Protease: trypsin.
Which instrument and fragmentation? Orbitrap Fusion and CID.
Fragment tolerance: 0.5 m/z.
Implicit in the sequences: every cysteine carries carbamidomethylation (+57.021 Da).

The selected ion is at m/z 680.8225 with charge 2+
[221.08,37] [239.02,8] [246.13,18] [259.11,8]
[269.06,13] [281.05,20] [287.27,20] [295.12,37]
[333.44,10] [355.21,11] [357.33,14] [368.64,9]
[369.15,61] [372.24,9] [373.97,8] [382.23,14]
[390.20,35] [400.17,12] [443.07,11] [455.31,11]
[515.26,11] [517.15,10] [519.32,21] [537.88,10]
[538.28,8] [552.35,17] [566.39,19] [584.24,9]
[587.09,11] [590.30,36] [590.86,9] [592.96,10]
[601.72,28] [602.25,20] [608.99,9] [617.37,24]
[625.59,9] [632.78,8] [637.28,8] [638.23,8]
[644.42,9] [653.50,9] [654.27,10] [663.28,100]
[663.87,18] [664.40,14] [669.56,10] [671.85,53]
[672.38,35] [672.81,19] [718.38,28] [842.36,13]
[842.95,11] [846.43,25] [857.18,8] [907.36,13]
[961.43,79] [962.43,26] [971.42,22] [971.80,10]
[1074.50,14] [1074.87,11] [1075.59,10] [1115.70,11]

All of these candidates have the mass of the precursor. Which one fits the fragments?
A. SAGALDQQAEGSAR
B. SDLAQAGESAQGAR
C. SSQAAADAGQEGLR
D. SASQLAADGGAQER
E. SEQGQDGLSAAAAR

(A)
Number of matched b and y ions: 18 for A, 6 for B, 3 for C, 6 for D and 3 for E.

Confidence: 0.99
Fragment annotation: 246.13 (y2), 259.11 (a4), 269.06 (b4-H2O), 287.27 (b4), 372.24 (a5 or y4-H2O), 382.23 (b5-H2O), 390.20 (y4), 400.17 (b5), 515.26 (b6), 519.32 (y5), 537.88 (y10++), 590.30 (y6), 637.28 (y13++), 671.85 (precursor-H2O++), 718.38 (y7), 842.36 (b9), 846.43 (y8), 961.43 (y9), 962.43 (y9 isotope), 971.42 (b10), 1074.50 (y10)